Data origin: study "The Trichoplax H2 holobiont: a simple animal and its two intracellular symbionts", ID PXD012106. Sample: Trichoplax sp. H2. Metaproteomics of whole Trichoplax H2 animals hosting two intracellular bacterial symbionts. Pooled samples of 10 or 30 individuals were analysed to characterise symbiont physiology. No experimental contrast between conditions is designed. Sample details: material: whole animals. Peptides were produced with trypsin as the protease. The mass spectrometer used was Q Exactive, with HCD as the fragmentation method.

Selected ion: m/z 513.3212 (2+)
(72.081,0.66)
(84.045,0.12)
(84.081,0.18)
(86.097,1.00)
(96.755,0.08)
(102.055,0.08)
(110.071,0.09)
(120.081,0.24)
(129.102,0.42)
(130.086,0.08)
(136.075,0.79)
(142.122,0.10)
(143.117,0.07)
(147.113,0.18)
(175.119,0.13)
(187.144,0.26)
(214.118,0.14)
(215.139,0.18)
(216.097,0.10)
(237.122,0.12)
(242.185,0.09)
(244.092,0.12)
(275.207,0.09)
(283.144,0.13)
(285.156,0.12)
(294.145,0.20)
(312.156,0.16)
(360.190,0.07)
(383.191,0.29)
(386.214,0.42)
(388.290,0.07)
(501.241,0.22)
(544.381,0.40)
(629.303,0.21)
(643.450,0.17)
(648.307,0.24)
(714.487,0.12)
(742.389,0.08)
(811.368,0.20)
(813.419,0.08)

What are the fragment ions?
V immonium = 72.081; a_1 = 84.045; K-NH3 immonium = 84.081; L/I immonium = 86.097; y_1-H2O = 129.102; y_1-NH3 = 130.086; y_1 = 147.113; IK internal = 242.185; y_2 = 275.207; b_3-H2O = 294.145; b_3 = 312.156; b_4 = 383.191; y_3 = 388.290; y_5 = 544.381; y_6 = 643.450; y_7 = 714.487

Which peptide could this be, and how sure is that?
{"(pyro)-QTVAVGVIKK": "99%"}

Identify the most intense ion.
At m/z 86.097: L/I immonium, corresponding to the immonium ion of leucine or isoleucine.

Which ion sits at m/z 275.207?
The signal at m/z 275.207 corresponds to y_2, namely the last 2 residues (KK), charge 1+.

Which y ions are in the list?
y1, y2, y3, y5, y6 and y7.

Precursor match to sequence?
Calculation gives m/z 513.3213, hence an error of -0.2 ppm.